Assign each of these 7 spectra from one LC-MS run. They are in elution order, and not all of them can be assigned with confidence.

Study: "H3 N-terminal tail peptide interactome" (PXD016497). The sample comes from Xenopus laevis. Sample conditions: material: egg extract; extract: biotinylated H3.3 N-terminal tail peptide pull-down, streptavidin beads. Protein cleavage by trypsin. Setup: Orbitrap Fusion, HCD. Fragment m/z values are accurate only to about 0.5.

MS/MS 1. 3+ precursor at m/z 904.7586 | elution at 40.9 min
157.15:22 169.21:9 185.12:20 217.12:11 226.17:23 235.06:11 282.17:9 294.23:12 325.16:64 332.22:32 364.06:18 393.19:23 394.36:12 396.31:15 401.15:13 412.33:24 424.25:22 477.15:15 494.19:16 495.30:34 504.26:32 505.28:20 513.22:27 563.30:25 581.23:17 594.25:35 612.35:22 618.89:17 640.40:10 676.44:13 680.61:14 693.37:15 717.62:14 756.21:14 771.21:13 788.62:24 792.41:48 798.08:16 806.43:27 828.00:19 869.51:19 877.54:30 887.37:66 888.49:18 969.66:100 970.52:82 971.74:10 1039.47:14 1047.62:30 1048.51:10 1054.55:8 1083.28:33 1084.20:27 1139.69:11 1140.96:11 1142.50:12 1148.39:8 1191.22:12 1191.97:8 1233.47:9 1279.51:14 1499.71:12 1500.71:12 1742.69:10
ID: AIM(ox)SEAGVPVIEGYHGDDQSDQHLK - 0.98
Calculated mass: 2711.2497 Da
Cleavages seen: 11 of 24
Order taken from the database: A1-I2, S4-E5, P9-E12, G13-Y14, G16-D17, D18-S20, D21-K25
Labelled peaks: 157.15 -> a(2); 185.12 -> b(2); 332.22 -> b(3); 401.15 -> b(4)-18; 640.40 -> y(5); 676.44 -> b(7); 717.62 -> b(14)^2; 969.66 -> y(17)^2; 1047.62 -> y(19)^2; 1083.28 -> y(20)^2; 1142.50 -> y(10); 1191.22 -> y(22)^2; 1279.51 -> y(11); 1499.71 -> y(13); 1500.71 -> y(13) M+1; 1742.69 -> b(17)

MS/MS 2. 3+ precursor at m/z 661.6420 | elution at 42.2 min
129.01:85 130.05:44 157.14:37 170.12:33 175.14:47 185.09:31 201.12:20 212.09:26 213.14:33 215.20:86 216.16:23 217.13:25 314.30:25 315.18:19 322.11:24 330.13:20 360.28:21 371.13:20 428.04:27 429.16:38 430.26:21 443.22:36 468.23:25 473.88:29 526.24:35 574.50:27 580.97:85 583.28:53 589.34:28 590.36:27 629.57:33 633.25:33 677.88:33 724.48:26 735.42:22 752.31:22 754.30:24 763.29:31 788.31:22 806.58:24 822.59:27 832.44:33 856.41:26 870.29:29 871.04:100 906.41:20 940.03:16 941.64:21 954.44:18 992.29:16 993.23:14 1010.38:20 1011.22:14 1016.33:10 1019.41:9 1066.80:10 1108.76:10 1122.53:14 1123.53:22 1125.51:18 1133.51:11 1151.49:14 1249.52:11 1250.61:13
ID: LAEDAPNFDGPSADGPPGQK - 0.90
Calculated mass: 1981.9017 Da
Cleavages seen: 6 of 19
Order taken from the database: L1-A2, E3-F8, G10-P11, S12-D14, P16-K20
Labelled peaks: 129.01 -> y(1)-18; 157.14 -> a(2); 185.09 -> b(2); 215.20 -> y(4)^2 or b(4)^2; 429.16 -> y(4) or b(4); 468.23 -> y(10)-18^2; 526.24 -> y(5); 583.28 -> y(6); 752.31 -> y(8)-17; 856.41 -> y(9); 1010.38 -> y(11); 1011.22 -> y(11) M+1; 1125.51 -> y(12)

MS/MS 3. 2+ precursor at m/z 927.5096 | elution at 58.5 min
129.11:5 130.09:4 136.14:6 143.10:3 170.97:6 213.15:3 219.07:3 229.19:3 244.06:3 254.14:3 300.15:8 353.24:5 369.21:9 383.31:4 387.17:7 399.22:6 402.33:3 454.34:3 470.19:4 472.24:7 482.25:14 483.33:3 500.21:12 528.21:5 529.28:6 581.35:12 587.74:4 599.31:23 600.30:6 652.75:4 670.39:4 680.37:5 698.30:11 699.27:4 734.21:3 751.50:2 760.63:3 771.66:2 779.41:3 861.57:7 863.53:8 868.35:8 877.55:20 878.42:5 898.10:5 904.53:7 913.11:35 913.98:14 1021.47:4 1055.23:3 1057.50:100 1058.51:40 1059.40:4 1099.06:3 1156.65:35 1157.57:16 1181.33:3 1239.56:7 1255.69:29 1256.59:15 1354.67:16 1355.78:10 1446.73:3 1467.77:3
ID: AVESLVVVPVSQASANQR - 0.90
Calculated mass: 1853.0007 Da
Cleavages seen: 7 of 17
Order taken from the database: A1-V2, P9-R18
Labelled peaks: 143.10 -> a(2); 170.97 -> b(2); 300.15 -> b(3); 369.21 -> b(4)-18; 387.17 -> b(4); 399.22 -> y(3)-18; 470.19 -> y(4)-18; 472.24 -> a(5); 482.25 -> b(5)-18; 483.33 -> b(5)-18 M+1; 500.21 -> b(5); 529.28 -> y(10)^2; 581.35 -> b(6)-18; 599.31 -> b(6); 600.30 -> b(6) M+1; 670.39 -> a(7); 680.37 -> b(7)-18; 698.30 -> b(7); 699.27 -> b(7) M+1; 779.41 -> b(8)-18; 1057.50 -> y(10); 1058.51 -> y(10) M+1; 1156.65 -> y(11); 1157.57 -> y(11) M+1; 1255.69 -> y(12); 1256.59 -> y(12) M+1; 1354.67 -> y(13); 1355.78 -> y(13) M+1; 1467.77 -> y(14)

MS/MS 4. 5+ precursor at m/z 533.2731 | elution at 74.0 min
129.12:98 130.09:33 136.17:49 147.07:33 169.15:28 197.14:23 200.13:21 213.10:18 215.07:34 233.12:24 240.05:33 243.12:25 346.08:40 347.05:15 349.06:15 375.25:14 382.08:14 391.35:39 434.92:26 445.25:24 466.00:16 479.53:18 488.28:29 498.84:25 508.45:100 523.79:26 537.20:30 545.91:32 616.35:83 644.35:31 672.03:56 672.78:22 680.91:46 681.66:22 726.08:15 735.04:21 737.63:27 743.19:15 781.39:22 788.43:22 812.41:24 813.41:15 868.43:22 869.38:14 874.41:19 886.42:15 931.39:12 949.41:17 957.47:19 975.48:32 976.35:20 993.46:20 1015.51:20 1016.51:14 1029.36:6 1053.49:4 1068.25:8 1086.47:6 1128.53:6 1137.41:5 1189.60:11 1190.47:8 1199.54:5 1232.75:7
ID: EQYKPDMTPVLECIFSHAQVAKK - 0.99
Calculated mass: 2661.3295 Da
Cleavages seen: 14 of 22
Protein: acetyl-CoA carboxylase (LOC108715603, A0A1L8HZX3)
Species: Xenopus laevis
Order taken from the database: E1-M7, A18-Q19, A21-K22
Labelled peaks: 129.12 -> y(1)-18; 136.17 -> Y immonium; 147.07 -> y(1); 240.05 -> b(2)-18; 346.08 -> y(3); 391.35 -> y(7)^2; 434.92 -> y(8)^2; 445.25 -> y(4); 508.45 -> y(9)^2; 545.91 -> b(9)^2; 616.35 -> y(11)^2; 644.35 -> y(6); 680.91 -> y(12)^2; 737.63 -> y(13)^2; 781.39 -> y(7); 868.43 -> y(8); 869.38 -> y(8) M+1; 874.41 -> b(7)-18; 886.42 -> y(16)^2; 975.48 -> b(8)-18; 976.35 -> b(8)-18 M+1; 993.46 -> b(8); 1015.51 -> y(9); 1016.51 -> y(9) M+1; 1128.53 -> y(10); 1189.60 -> b(10); 1190.47 -> b(10) M+1

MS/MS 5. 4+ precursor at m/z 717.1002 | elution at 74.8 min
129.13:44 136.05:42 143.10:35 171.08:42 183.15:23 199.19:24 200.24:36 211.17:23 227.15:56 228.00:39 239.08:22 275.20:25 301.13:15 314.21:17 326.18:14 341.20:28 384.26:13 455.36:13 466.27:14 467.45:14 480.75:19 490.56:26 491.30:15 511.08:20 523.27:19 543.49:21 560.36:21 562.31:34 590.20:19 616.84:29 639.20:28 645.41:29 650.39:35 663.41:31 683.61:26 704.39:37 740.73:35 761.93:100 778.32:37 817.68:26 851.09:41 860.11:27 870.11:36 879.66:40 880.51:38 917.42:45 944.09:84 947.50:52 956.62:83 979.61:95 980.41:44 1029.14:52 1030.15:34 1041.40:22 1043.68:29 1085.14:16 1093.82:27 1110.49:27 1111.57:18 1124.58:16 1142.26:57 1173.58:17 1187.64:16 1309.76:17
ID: GLVQANPEVAM(ox)DCIVHMTQHITSAQR - 0.70; alternatively GLVQANPEVAMDCIVHM(ox)TQHITSAQR - 0.15
These differ only in where the modification sits.
Protein: acetyl-CoA carboxylase (LOC108715603, A0A1L8HZX3)
Species: Xenopus laevis
Labelled peaks (best match): 143.10 -> a(2); 171.08 -> b(2); 562.31 -> y(5); 944.09 -> y(16)^2; 979.61 -> b(10) or y(17)^2; 1029.14 -> y(18)^2; 1041.40 -> y(9); 1093.82 -> y(19)^2; 1142.26 -> y(20)^2; 1309.76 -> y(11)

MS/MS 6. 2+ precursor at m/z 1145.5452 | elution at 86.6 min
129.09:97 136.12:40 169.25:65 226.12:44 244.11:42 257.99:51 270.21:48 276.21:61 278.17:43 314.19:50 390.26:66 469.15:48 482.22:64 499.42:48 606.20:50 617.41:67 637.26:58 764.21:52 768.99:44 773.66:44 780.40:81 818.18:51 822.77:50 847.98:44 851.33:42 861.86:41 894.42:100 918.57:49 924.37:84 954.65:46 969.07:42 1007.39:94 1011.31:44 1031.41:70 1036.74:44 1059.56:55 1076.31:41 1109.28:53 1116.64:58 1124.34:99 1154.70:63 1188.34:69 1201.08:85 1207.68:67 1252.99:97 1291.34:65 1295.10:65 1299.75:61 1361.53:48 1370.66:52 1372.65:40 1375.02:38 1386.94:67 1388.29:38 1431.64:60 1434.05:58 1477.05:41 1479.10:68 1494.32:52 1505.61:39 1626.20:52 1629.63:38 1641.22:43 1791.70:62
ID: IGITNYEEYSLIQETMEEK - 0.90
Calculated mass: 2289.0722 Da
Cleavages seen: 7 of 18
Order taken from the database: I1-N5, Y6-E8, S10-L11, Q13-E14, T15-E17, E18-K19
Labelled peaks: 129.09 -> y(1)-18; 136.12 -> Y immonium; 276.21 -> y(2); 482.22 -> b(5)-17; 499.42 -> b(5); 637.26 -> y(5); 894.42 -> y(7); 1007.39 -> y(8); 1207.68 -> y(10); 1370.66 -> y(11); 1791.70 -> y(14)

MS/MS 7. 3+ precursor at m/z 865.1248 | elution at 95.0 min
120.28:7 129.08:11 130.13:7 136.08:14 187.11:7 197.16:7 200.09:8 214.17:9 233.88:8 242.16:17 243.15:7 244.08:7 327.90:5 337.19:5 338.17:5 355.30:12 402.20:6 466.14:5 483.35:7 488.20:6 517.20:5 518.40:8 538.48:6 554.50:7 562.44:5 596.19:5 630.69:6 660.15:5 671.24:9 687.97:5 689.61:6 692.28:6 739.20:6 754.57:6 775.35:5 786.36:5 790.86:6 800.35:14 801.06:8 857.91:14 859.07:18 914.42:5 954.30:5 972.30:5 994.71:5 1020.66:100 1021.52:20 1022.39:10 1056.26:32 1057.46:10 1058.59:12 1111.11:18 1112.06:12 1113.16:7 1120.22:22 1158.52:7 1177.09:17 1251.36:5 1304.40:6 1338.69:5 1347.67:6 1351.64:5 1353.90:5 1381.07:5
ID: QLLQAPLDDAQEILQNRFPMPR - 0.90
Calculated mass: 2592.3482 Da
Cleavages seen: 9 of 21
Order taken from the database: Q1-L2, L7-D8, A10-I13, L14-N16, R17-R22
Labelled peaks: 120.28 -> F immonium; 214.17 -> a(2); 242.16 -> b(2); 337.19 -> b(3)-18; 338.17 -> b(3)-17; 355.30 -> b(3); 402.20 -> y(6)^2; 483.35 -> b(4); 554.50 -> b(5); 786.36 -> y(6)-17; 800.35 -> y(13)^2; 857.91 -> y(14)^2; 859.07 -> prec-18^3; 972.30 -> y(16)^2; 994.71 -> b(9); 1020.66 -> y(17)^2; 1056.26 -> y(18)^2; 1111.11 -> y(19)-18^2; 1120.22 -> y(19)^2; 1158.52 -> y(9); 1177.09 -> y(20)^2